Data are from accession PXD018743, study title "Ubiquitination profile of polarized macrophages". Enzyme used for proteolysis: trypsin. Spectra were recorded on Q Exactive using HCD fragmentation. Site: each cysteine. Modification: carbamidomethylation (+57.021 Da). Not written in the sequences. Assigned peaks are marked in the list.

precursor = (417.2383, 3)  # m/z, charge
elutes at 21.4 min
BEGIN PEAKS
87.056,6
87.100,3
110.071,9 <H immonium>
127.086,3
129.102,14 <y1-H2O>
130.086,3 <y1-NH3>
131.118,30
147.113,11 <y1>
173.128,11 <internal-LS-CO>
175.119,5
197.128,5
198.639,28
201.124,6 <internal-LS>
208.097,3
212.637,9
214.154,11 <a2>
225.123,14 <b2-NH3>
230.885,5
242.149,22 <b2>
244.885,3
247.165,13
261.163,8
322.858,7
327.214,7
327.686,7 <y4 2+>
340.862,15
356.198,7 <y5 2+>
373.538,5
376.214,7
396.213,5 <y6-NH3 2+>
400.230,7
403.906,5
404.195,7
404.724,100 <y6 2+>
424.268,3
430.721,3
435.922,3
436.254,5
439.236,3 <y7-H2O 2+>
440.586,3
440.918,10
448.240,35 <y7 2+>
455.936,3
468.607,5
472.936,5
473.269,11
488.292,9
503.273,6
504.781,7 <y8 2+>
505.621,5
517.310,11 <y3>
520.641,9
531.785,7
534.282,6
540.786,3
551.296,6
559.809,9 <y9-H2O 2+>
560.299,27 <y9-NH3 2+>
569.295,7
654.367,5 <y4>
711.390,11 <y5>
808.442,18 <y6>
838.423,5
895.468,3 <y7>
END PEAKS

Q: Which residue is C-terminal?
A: Lysine (K)

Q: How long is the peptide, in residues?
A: Peptide length = 10 residues.

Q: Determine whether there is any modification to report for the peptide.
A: Yes, namely a diglycine remnant of ubiquitin on K8.

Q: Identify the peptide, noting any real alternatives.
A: LQLSPGHK(gg)QK (confident, 99%)

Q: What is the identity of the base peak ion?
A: What appears at m/z 404.724 is y6 2+, namely the last 6 residues (PGHKQK), charge 2+.